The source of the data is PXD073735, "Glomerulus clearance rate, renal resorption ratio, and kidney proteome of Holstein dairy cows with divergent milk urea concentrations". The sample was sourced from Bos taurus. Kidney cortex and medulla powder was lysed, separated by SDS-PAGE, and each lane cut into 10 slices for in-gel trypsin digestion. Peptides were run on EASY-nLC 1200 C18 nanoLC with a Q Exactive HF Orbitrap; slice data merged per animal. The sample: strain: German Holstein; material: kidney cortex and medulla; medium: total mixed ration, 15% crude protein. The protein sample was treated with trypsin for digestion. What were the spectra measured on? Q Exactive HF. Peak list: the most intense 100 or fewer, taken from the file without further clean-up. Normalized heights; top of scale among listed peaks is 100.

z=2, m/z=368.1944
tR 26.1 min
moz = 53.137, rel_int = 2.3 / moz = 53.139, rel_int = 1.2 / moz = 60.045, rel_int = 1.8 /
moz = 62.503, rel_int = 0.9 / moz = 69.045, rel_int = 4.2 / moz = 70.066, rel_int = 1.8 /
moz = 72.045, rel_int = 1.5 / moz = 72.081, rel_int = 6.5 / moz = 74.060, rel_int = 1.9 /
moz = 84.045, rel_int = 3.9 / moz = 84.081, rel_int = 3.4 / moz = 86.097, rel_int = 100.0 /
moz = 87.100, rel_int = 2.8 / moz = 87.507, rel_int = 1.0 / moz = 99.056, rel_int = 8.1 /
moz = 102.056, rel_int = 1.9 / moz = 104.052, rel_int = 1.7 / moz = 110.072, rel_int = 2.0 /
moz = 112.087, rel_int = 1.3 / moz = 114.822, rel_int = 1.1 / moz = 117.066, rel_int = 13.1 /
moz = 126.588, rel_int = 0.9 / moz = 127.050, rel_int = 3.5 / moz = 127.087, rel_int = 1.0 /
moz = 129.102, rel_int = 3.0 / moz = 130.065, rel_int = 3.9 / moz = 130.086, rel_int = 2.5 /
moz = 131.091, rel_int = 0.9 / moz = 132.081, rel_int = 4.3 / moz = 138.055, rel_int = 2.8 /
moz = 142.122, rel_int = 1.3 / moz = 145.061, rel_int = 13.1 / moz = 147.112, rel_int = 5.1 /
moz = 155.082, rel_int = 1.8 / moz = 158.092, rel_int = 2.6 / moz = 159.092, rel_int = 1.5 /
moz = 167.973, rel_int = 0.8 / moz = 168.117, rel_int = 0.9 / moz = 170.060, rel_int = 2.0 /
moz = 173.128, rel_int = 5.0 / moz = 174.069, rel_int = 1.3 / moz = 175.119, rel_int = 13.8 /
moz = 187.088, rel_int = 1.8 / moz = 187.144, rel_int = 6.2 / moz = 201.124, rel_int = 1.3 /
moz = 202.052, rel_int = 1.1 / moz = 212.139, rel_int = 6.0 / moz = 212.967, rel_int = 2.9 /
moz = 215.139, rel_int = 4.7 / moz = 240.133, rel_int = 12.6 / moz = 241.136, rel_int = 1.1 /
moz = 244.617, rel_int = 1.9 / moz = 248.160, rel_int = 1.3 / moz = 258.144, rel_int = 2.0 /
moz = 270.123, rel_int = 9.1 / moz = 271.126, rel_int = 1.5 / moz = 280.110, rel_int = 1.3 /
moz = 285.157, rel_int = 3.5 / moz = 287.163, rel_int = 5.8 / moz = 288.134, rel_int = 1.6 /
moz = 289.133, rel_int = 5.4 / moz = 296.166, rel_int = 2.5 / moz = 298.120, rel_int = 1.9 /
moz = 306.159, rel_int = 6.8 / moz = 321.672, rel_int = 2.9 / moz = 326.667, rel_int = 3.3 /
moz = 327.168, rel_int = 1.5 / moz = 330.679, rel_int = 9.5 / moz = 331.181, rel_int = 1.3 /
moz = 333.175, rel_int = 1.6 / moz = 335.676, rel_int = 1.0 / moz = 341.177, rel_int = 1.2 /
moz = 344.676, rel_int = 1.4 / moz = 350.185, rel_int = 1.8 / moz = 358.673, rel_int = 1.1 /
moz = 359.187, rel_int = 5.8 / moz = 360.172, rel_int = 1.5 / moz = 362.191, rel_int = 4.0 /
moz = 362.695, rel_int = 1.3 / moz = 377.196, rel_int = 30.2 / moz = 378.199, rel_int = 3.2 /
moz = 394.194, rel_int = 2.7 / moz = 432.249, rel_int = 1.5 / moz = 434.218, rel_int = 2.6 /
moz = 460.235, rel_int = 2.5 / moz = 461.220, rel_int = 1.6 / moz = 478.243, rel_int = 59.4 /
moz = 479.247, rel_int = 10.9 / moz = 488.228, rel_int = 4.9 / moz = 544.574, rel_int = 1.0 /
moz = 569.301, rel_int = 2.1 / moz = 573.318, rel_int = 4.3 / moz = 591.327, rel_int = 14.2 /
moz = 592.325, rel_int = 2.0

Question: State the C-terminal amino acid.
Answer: Arginine, written R.

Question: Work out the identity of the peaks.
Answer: 60.045 S immonium, 74.060 T immonium, 86.097 L/I immonium, 87.100 L/I immonium isotope, 104.052 M immonium, 112.087 R-NH3 immonium, 117.066 a2, 127.050 b2-H2O, 145.061 b2, 158.092 y1-NH3, 173.128 internal-SL-CO, 175.119 y1, 187.144 internal-LT-CO, 201.124 internal-SL, 215.139 internal-LT, 240.133 b3-H2O, 241.136 b3-H2O isotope, 258.144 b3, 287.163 y5-H2O++, 289.133 y2-NH3, 296.166 y5++, 306.159 y2, 330.679 y6-H2O++, 331.181 y6-H2O++ isotope, 359.187 y3-H2O, 360.172 y3-NH3, 377.196 y3, 378.199 y3 isotope, 460.235 y4-H2O, 461.220 y4-NH3, 478.243 y4, 479.247 y4 isotope, 573.318 y5-H2O, 591.327 y5, 592.325 y5 isotope

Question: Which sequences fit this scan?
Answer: GSLTAMR, probability 98%

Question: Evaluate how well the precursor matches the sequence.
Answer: The deviation from the calculated m/z of 368.1945 is -0.4 ppm.

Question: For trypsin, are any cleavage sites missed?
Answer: None were missed.